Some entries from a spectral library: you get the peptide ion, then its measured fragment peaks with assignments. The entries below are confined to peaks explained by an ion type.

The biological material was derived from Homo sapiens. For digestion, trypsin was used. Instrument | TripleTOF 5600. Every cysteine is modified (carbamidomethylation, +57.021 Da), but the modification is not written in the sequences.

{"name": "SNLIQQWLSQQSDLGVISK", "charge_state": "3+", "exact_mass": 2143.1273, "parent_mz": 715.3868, "mz_values": [234.140, 270.180, 315.163, 347.225, 428.255, 503.320, 539.273, 616.410, 667.352, 684.373, 731.432, 785.922, 818.477, 849.956, 929.483, 946.536, 966.519, 1057.560, 1074.569, 1144.590, 1161.597], "intensity_values": [37.6, 9.9, 100.0, 38.6, 24.7, 37.1, 11.7, 34.4, 11.7, 20.0, 22.1, 9.5, 90.6, 9.3, 13.8, 33.6, 8.9, 11.9, 9.1, 12.2, 20.1], "label": ["y2", "int. LGV", "b3", "y3", "b4", "y5", "b5-NH3", "y6", "b6-NH3", "b6", "y7", "y14-H2O(2+)", "y8", "y15-H2O(2+)", "y9-NH3", "y9", "b8-NH3", "y10-NH3", "y10", "y11-NH3", "y11"]}
Match confidence: confident

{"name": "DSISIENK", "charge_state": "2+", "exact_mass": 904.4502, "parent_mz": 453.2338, "mz_values": [86.098, 129.102, 175.074, 203.068, 298.134, 316.156, 352.209, 372.196, 385.177, 390.198, 403.183, 444.223, 503.292, 572.316, 573.292, 590.313, 703.401], "intensity_values": [25.9, 17.2, 21.8, 13.0, 15.7, 5.7, 7.5, 20.1, 10.0, 15.7, 5.7, 10.4, 11.4, 5.7, 5.7, 100.0, 17.2], "label": ["L/I immonium", "y1-H2O", "a2", "b2", "b3-H2O", "b3", "y6(2+)", "y3-H2O", "b4-H2O", "y3", "b4", "precursor-H2O(2+)", "y4", "y5-H2O", "y5-NH3", "y5", "y6"]}
Match confidence: probable

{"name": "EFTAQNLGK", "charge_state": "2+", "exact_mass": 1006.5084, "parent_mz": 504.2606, "mz_values": [86.099, 120.083, 145.099, 147.113, 173.094, 204.136, 243.107, 249.124, 259.104, 277.117, 314.147, 317.216, 357.698, 360.156, 366.204, 414.230, 415.196, 431.200, 431.261, 542.292, 559.321, 613.339, 630.356, 673.292, 714.366, 731.416, 786.388], "intensity_values": [8.6, 19.5, 7.2, 7.7, 5.7, 36.6, 11.0, 57.8, 15.3, 12.0, 15.1, 22.3, 6.3, 37.0, 7.9, 12.0, 8.1, 9.6, 41.9, 31.2, 36.6, 11.5, 100.0, 9.1, 5.2, 93.0, 9.7], "label": ["L/I immonium", "F immonium", "int. TA-CO", "y1", "int. TA", "y2", "int. QN", "a2", "b2-H2O", "b2", "int. AQN", "y3", "y7-NH3(2+)", "b3-H2O", "y7(2+)", "y4-NH3", "int. TAQN", "b4-H2O", "y4", "y5-NH3", "y5", "y6-NH3", "y6", "b6-H2O", "y7-NH3", "y7", "b7-H2O"]}
Match confidence: confident